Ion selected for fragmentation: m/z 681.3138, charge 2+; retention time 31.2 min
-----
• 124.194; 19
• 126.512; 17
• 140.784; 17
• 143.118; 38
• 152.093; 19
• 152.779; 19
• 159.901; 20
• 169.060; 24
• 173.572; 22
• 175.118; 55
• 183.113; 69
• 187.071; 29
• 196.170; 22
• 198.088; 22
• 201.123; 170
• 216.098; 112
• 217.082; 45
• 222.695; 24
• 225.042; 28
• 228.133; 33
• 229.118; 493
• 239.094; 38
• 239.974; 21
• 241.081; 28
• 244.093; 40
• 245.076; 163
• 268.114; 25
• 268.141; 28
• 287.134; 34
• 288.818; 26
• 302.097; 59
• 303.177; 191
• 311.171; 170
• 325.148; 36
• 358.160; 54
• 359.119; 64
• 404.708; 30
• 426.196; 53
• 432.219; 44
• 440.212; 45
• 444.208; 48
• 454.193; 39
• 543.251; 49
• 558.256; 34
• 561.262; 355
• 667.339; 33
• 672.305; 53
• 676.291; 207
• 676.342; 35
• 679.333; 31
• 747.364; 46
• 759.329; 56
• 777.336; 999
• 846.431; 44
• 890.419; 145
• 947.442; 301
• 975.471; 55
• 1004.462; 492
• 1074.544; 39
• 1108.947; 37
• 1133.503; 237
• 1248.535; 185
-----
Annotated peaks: [(175.118, "y1+ +R"), (303.177, "y2+ +Q"), (432.219, "y3+ +E"), (561.262, "y4+ +E"), (676.291, "y5+ +D"), (777.336, "y6+ +T"), (890.419, "y7+ +I"), (947.442, "y8+ +G"), (1004.462, "y9+ +G"), (1133.503, "y10+ +E"), (1248.535, "y11+ +D"), (229.118, "b2+ +LD"), (358.160, "b3+ +E"), (543.251, "y4-H2O+"), (759.329, "y6-H2O+"), (558.256, "y10-H2O++"), (454.193, "b5-H2O+"), (201.123, "a2+"), (672.305, "prec-H2O++"), (169.060, "int. EG-H2O"), (187.071, "int. EG"), (217.082, "int. TD"), (228.133, "int. GGI"), (244.093, "int. EGG"), (245.076, "int. DE"), (302.097, "int. DEG"), (359.119, "int. DEGG")]
Candidate peptides: {"LDEGGITDEEQR": "confident, 99%"}
PTMs: none
Monoisotopic mass: 1360.6107 Da
Intensity explained: 77%
Cleavages seen: 11 of 11
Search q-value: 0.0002
Observed mass: 1360.613 Da

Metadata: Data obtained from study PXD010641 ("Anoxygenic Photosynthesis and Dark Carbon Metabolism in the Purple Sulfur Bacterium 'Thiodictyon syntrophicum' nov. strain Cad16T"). Derived from Candidatus Thiodictyon syntrophicum str. Cad16. The sample: strain: Cad16T; genome: GCA_002813775.1; material: cells from in situ dialysis bag culture; medium: autotrophic Pfennig's medium II; setting: Lake Cadagno chemocline, in situ. Enzyme: trypsin. Acquired on Q Exactive with HCD.